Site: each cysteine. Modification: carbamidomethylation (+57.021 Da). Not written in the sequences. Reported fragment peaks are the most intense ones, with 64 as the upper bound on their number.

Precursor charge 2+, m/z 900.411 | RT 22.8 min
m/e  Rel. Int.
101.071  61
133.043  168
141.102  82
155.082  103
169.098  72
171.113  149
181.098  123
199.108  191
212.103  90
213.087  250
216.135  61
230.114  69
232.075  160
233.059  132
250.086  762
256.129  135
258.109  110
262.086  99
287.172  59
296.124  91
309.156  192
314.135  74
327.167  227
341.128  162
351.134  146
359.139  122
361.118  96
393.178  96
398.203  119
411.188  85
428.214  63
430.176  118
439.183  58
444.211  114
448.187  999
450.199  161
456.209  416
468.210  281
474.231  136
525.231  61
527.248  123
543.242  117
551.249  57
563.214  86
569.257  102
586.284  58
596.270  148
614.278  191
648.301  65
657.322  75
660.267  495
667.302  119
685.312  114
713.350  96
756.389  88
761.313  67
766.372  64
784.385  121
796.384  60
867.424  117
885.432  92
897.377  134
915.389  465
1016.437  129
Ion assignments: 101.071 is immonium Q, 133.043 is immonium C(cam), 141.102 is a2, 155.082 is int(PG), 169.098 is b2, 171.113 is int(AV), 181.098 is int(PT-H2O), 199.108 is int(PT), 212.103 is int(TQ-H2O), 213.087 is int(PD), 230.114 is int(TQ), 232.075 is y2-H2O, 250.086 is y2, 256.129 is int(TPG), 258.109 is int(QE), 262.086 is int(TC), 296.124 is int(TPD-H2O), 309.156 is int(PTQ-H2O), 314.135 is int(TPD), 327.167 is int(PTQ), 341.128 is int(PTC-H2O), 351.134 is y3, 359.139 is int(PTC), 398.203 is b4, 411.188 is int(TPDP), 430.176 is y4-H2O, 448.187 is y4, 456.209 is int(PTQE), 468.210 is int(PGTPD), 527.248 is b5, 543.242 is int(PTQES), 563.214 is y5, 586.284 is a6, 596.270 is b6-H2O, 614.278 is b6, 657.322 is a7, 660.267 is y6, 667.302 is b7-H2O, 685.312 is b7, 756.389 is a8, 761.313 is y7, 766.372 is b8-H2O, 784.385 is b8, 867.424 is b9-H2O, 885.432 is b9, 897.377 is y9-H2O, 915.389 is y9, 1016.437 is y10
Rank 1: APTQESAVTPGTPDPTCA
Estimated confidence: 0.99
Competing matches: none in contention
Chemical formula: C74H118N20O30S | Theoretical neutral mass: 1798.8043 Da | Explained intensity: 86% | Backbone bonds with an ion: 13 of 17 | Source protein: Tumor necrosis factor receptor superfamily member 13B (TNFRSF13B, O14836) | Location: 239-256 | Taxon: Homo sapiens | Neutral mass: 1798.807 Da | Residues whose order the peaks leave open: A1-P2, T3-Q4, P10-G11, C17-A18

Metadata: Species: Homo sapiens. HLA-DQ was affinity purified with anti-DQ antibody SPV-L3, and peptides were acid eluted and desalted on C18 tips. Analysis used nano-LC on a PepMap C18 15 cm column with a 45 min gradient, Q Exactive data-dependent MS/MS, and MaxQuant label-free quantification. Recorded for this sample: strain: EBV-transformed B-lymphoblastoid cell line; material: cells; medium: RPMI with 10% fetal calf serum; extract: HLA-DQ bound peptides, anti-DQ affinity purification and acid elution; method: nano-LC C18, Q Exactive data-dependent acquisition, positive mode. Peptide fragmentation: HCD.